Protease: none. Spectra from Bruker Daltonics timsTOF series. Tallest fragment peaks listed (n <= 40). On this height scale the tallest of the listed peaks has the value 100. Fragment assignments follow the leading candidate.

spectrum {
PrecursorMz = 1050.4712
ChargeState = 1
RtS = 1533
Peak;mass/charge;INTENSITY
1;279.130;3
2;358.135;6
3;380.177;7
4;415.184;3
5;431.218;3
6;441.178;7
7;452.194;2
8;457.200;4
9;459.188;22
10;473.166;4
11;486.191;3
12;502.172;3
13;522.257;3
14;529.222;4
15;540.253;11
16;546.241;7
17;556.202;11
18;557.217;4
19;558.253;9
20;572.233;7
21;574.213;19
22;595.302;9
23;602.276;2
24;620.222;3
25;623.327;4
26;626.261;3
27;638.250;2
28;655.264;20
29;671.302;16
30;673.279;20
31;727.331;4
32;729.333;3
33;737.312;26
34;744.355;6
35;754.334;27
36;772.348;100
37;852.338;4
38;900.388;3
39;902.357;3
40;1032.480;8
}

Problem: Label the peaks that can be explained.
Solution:
279.130 y2
358.135 internal PEM
380.177 y3
459.188 internal PEMT
473.166 internal DPEM
522.257 b5-H2O
671.302 b6
737.312 y6
744.355 a7
754.334 b7-H2O
772.348 b7
852.338 y7

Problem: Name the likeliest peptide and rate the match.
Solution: VVDPEMTPY, 0.99

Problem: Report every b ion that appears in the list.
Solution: b6 and b7.

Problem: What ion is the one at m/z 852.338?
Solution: The ion y7 accounts for m/z 852.338: the last 7 residues (DPEMTPY), charge 1+.